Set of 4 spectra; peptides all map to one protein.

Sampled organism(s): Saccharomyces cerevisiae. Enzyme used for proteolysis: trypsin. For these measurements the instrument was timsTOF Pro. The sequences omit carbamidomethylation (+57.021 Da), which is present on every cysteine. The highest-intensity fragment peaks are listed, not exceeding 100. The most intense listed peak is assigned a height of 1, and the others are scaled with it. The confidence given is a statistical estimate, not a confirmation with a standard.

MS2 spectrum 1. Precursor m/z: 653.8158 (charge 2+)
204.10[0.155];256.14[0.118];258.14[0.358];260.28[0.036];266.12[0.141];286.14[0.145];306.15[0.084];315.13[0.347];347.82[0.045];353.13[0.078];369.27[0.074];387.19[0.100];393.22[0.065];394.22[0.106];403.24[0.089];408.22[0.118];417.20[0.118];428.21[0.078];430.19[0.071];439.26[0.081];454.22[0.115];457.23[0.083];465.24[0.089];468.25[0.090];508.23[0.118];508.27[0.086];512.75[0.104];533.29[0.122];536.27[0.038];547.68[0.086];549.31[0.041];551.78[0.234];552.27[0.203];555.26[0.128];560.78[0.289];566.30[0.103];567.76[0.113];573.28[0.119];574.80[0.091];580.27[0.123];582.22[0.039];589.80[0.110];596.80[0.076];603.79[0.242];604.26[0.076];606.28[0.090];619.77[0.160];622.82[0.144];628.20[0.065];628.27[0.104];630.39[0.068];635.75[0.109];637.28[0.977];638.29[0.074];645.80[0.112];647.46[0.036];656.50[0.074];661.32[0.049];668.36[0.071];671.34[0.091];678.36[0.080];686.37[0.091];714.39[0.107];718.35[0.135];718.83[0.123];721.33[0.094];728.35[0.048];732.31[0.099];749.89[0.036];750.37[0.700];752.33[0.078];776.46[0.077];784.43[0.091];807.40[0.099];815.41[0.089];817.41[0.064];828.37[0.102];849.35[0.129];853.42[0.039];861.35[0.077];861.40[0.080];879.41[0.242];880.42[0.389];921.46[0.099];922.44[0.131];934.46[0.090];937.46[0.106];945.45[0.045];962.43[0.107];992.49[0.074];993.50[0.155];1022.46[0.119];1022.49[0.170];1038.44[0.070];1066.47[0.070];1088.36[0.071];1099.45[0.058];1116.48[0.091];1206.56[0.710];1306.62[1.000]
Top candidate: DAQLELEDM[Oxidation]VK
Assignment confidence: 0.99
Ions assigned: y3 (393.22), y4 (508.23), y5 (637.28), y6 (750.37), y7 (879.41), y8 (992.49), y9^2 (560.78), b3 (315.13), b4 (428.21), y5-CH4SO (573.28), y6-CH4SO (686.37), y7-CH4SO (815.41), y7-H2O (861.40), y9-H2O^2 (551.78), y9-NH3^2 (552.27)

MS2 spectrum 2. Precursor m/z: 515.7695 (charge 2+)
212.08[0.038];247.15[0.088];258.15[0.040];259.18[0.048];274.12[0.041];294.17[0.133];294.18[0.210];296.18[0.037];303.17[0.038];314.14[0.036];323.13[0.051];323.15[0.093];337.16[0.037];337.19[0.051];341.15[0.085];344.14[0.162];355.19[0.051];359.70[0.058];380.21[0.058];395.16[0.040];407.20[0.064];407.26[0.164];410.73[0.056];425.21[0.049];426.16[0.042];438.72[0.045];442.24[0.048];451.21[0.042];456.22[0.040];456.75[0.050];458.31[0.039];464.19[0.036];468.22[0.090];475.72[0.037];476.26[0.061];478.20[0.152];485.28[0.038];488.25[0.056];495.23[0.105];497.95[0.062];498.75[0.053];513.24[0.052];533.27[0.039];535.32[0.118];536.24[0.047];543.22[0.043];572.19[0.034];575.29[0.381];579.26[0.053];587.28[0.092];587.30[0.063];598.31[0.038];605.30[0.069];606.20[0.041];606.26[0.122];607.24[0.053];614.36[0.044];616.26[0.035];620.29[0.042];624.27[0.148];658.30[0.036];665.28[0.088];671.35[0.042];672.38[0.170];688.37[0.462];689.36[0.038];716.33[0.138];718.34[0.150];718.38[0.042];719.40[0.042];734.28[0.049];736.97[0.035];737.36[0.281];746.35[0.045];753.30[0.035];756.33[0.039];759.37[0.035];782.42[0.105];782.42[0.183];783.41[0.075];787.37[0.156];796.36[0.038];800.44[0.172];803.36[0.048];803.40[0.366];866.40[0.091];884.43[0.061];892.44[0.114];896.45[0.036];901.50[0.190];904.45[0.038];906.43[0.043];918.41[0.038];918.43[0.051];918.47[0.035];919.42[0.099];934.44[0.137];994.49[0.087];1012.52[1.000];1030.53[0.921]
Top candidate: ETQHQIFK
Assignment confidence: 0.99
Ions assigned: y2 (294.18), y3 (407.26), y4 (535.32), y5 (672.38), y6 (800.44), y7 (901.50), b5 (624.27), b6 (737.36), b7 (884.43), y6-NH3 (783.41), y7-H2O^2 (442.24), b3-H2O (341.15), b4-H2O (478.20), b5-H2O (606.26), b5-NH3 (607.24), b7-H2O (866.40), parent (1030.53), internal TQHQ (495.23)
Probable co-eluting peptide: IDDLSANQR (2+), giving y2 (303.17), b3 (344.14), y4 (488.25), y5 (575.29), y6 (688.37), y7 (803.40)

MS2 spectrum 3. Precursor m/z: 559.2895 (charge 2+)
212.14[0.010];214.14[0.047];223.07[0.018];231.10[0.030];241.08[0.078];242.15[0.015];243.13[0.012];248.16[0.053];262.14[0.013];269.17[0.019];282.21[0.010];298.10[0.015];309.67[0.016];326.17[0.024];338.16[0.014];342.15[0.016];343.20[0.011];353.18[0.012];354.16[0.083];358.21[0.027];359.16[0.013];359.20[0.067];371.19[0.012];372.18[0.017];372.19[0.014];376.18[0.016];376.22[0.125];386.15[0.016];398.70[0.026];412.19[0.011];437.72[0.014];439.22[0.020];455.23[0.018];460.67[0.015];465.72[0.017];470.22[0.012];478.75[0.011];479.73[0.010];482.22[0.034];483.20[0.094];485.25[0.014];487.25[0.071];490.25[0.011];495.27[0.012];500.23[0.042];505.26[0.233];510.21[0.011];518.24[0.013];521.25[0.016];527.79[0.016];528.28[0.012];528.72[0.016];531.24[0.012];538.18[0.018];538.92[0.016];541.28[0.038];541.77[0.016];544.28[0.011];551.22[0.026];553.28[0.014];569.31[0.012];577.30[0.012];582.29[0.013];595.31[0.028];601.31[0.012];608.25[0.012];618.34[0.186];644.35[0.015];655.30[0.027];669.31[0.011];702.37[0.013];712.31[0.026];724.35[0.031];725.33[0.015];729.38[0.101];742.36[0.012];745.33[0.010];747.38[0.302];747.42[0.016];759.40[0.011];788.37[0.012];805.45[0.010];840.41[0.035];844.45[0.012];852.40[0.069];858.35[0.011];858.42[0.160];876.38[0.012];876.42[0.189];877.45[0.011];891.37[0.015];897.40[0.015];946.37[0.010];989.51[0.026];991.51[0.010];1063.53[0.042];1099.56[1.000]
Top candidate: QLEELEQTK
Assignment confidence: 0.99
Ions assigned: y2 (248.16), y3 (376.22), y4 (505.26), y5 (618.34), y5^2 (309.67), y6 (747.38), y7 (876.42), y8 (989.51), y8^2 (495.27), b2 (242.15), b3 (371.19), b4 (500.23), b6 (742.36), y3-H2O (358.21), y3-NH3 (359.20), y4-H2O (487.25), y5-NH3 (601.31), y6-H2O (729.38), y7-H2O (858.42), b3-H2O (353.18), b3-NH3 (354.16), b4-H2O (482.22), b4-NH3 (483.20), b5-H2O (595.31), b6-H2O (724.35), b6-NH3 (725.33), b7-H2O (852.40), a3 (343.20), internal LE (243.13), internal EQT (359.16), internal LEE (372.18)

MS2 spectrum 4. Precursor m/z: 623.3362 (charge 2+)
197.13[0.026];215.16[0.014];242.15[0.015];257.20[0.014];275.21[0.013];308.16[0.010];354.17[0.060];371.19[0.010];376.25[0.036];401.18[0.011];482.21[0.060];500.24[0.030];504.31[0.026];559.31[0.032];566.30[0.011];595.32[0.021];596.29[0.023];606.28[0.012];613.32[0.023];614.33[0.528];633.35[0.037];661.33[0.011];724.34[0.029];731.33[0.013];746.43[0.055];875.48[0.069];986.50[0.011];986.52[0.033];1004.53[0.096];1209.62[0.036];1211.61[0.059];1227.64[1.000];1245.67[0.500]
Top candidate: QLEELEQTKK
Assignment confidence: 0.99
Ions assigned: y2 (275.21), y3 (376.25), y4 (504.31), y5 (633.35), y6 (746.43), y7 (875.48), y8 (1004.53), y9^2 (559.31), b2 (242.15), b3 (371.19), b4 (500.24), b5 (613.32), y8-H2O (986.52), b3-NH3 (354.17), b5-NH3 (596.29), b6-H2O (724.34), parent-H2O^2 (614.33), parent (1245.67)

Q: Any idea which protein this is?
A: Myosin-2 (MYO2, P19524).